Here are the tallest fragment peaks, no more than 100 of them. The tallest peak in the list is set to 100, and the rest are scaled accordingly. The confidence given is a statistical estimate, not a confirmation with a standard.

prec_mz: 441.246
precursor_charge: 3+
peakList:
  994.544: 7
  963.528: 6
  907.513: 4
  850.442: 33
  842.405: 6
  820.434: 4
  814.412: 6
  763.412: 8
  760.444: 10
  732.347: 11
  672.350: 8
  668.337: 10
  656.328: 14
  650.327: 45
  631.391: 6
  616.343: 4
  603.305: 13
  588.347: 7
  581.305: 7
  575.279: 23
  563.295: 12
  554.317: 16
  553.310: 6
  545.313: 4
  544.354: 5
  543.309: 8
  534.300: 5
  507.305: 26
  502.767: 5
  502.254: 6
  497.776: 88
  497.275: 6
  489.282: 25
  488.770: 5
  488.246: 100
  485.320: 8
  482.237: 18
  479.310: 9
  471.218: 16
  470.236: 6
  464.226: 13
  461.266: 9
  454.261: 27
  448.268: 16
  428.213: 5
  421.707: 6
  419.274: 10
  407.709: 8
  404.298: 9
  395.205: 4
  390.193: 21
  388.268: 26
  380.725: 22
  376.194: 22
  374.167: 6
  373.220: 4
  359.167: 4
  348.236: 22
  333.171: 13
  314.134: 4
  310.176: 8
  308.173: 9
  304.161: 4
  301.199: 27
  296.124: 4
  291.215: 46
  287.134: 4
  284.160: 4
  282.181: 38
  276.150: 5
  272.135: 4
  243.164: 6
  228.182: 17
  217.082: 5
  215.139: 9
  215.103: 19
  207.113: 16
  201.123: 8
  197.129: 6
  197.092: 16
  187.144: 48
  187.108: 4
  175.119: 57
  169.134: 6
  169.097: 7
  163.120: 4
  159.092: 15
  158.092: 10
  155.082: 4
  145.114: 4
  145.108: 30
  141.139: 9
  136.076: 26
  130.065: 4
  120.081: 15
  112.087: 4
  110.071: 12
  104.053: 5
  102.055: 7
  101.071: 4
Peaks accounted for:
- Imm-E, 102.06
- Imm-R-NH3, 112.09
- Imm-F, 120.08
- tag ion, 145.11
- y1-NH3, 158.09
- y1, 175.12
- a2, 187.11
- b2-H2O, 197.09
- b2, 215.10
- y2-NH3, 287.13
- internal PSE-H2O, 296.12
- y2, 304.16
- b3-H2O, 310.18
- internal PSE, 314.13
- y3-NH3, 374.17
- y5++, 380.73
- y6++, 454.26
- y4-H2O, 470.24
- y4-NH3, 471.22
- y4, 488.25
- y7-H2O++, 488.77
- y7++, 497.78
- internal SFK[iTRAQ4plex], 507.31
- y8-H2O++, 545.31
- y8++, 554.32
- y5, 760.44
- y6, 907.51
- y7, 994.54
Interpretation: [Acetyl]-ATLSFK[iTRAQ4plex]PSER (prob. 99%)
Monoisotopic mass: 1320.7160 Da; Matched intensity: 38%; Bond coverage: 7 of 9; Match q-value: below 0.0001; From protein: Tektin-2 (Tekt2, Q922G7); Observed mass: 1320.716 Da

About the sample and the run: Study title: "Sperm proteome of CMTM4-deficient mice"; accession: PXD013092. The sample was prepared from Mus musculus. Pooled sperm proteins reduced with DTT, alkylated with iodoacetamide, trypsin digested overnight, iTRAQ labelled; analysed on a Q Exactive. Sample conditions: material: sperm; itraq mix: Cmtm4 knockout and wild type. The proteins had been digested by trypsin. Tandem mass spectra were obtained on Q Exactive.